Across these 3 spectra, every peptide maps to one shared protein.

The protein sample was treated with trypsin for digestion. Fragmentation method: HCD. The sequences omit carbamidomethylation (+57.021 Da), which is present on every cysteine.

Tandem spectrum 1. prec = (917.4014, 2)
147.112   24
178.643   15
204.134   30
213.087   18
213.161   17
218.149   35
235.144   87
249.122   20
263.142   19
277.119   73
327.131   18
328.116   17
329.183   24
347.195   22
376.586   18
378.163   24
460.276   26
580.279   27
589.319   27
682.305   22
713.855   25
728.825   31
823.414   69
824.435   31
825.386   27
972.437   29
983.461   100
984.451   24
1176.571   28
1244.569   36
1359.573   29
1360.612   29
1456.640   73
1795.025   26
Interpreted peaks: y1 (147.112); internal-DP (213.087); y2 (218.149); a2 (235.144); b2 (263.142); internal-PDN (327.131); internal-DPD (328.116); y3-H2O (329.183); y3 (347.195); b3 (378.163); y4 (460.276); y5 (589.319); y12++ (728.825); y7 (823.414); y8 (983.461); y10 (1244.569); y11 (1359.573); y12 (1456.640)
Likeliest peptide: VYDPDNFCAYEIEAK (confident)

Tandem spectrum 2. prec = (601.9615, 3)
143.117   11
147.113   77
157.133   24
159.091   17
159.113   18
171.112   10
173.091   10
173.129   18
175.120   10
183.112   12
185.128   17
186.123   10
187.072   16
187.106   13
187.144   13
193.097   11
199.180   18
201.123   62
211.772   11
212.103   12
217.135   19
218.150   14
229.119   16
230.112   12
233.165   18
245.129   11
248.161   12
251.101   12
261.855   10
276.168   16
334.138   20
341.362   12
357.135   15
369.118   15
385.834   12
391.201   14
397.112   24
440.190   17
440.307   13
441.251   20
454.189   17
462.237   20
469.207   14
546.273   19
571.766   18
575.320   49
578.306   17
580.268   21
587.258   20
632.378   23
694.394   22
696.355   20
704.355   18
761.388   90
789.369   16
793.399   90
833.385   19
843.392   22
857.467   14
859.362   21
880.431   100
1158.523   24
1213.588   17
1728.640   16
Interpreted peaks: y1 (147.113); b2 (276.168); internal-FDA (334.138); b3 (391.201); y3 (441.251); b4 (462.237); b5 (575.320); y4 (578.306); b7 (761.388); y7 (793.399); y8 (880.431); y10 (1158.523)
Likeliest peptide: KFDAIADYSGASHFFK (confident)

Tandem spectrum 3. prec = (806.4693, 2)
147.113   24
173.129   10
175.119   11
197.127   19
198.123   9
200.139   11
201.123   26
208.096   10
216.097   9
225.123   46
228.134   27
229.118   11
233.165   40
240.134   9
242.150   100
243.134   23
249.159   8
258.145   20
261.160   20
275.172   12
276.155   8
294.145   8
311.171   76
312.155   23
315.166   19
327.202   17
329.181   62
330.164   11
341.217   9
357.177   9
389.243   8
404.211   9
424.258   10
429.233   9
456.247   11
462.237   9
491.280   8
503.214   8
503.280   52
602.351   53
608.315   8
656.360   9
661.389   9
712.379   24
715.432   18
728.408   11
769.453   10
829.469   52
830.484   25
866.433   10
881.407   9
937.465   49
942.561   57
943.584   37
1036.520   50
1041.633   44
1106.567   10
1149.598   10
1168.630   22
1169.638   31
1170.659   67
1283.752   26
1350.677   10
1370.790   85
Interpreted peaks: y1 (147.113); internal-SI-CO (173.129); internal-LN-CO (200.139); internal-SI (201.123); internal-QS (216.097); b2-NH3 (225.123); internal-LN (228.134); internal-EV (229.118); b2 (242.150); internal-IE (243.134); y2-H2O (258.145); y2 (276.155); b3-H2O (311.171); b3-NH3 (312.155); internal-VLN (327.202); b3 (329.181); internal-SIE (330.164); internal-LNI (341.217); internal-NIE (357.177); y3 (389.243); b4-H2O (424.258); internal-SIEV (429.233); internal-EVLN (456.247); y4 (503.280); y5 (602.351); y6 (715.432); y7 (829.469); y8 (942.561); y9 (1041.633); y10 (1170.659); y11 (1283.752); y12 (1370.790)
Likeliest peptide: LQSIEVLNIVNIEK (confident)
Likely co-fragmented peptide: LFSNLVADAYLEGAK, charge 2, m/z 805.93; its peaks: b2 (261.160); y3 (275.172); y4 (404.211); b4 (462.237); y9 (937.465)

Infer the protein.
Putative adenylate cyclase (cyaA10, Q6MJU7, Bdellovibrio bacteriovorus).

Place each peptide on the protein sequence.
VYDPDNFCAYEIEAK (68-82), KFDAIADYSGASHFFK (99-114), LQSIEVLNIVNIEK (115-128).

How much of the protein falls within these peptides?
45 of its 455 residues (10%).